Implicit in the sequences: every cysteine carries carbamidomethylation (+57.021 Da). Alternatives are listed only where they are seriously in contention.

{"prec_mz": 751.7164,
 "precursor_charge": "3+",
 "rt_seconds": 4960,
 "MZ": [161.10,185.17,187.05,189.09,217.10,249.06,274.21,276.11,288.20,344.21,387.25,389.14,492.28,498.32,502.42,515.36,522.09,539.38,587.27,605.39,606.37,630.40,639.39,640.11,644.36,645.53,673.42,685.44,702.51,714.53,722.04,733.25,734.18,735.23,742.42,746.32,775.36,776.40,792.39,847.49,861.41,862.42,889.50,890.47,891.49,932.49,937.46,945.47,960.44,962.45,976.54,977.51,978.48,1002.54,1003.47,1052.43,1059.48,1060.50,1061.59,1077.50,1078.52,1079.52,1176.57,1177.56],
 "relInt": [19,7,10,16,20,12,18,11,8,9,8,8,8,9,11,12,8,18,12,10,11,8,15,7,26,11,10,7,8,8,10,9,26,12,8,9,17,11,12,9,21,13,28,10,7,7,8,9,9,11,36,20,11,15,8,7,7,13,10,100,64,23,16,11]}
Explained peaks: none made
Shortlist: unknown
Measured neutral mass: 2252.127 Da

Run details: The sample is from Homo sapiens. Digest: trypsin. The measurements used Orbitrap Fusion Lumos as the mass spectrometer and HCD for fragmentation. The fragment scans are low resolution (about ±0.5 m/z).